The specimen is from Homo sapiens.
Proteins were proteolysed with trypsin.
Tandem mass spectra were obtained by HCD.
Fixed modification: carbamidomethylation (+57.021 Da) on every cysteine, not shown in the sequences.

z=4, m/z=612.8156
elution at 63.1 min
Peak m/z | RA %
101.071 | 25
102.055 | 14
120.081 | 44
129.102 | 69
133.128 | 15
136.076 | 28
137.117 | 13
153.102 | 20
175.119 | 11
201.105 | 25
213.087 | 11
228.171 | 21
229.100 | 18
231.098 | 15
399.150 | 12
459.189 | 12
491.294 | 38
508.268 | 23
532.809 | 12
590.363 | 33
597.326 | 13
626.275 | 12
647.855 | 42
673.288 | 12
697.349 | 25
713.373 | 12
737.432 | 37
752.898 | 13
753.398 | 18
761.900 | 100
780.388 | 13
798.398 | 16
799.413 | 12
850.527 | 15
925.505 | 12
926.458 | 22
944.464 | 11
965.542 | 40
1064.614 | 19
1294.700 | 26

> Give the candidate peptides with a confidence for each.
  VKAPDGETQPMTEVDLFVSTKR [0.98]

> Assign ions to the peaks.
  101.071 immonium Q
  102.055 immonium E
  120.081 immonium F
  175.119 y1
  201.105 int PM-CO
  213.087 int PD
  228.171 b2
  229.100 int PM
  231.098 int ET
  399.150 int PDGE
  459.189 int PMTE
  491.294 y4
  508.268 y13+++
  532.809 y9++
  590.363 y5
  597.326 y10++
  647.855 y11++
  673.288 int PMTEVD
  697.349 b7
  713.373 y12++
  737.432 y6
  752.898 y13-H2O++
  753.398 y13-H2O++ isotope
  761.900 y13++
  780.388 b8-H2O
  798.398 b8
  926.458 b9
  965.542 y8
  1064.614 y9
  1294.700 y11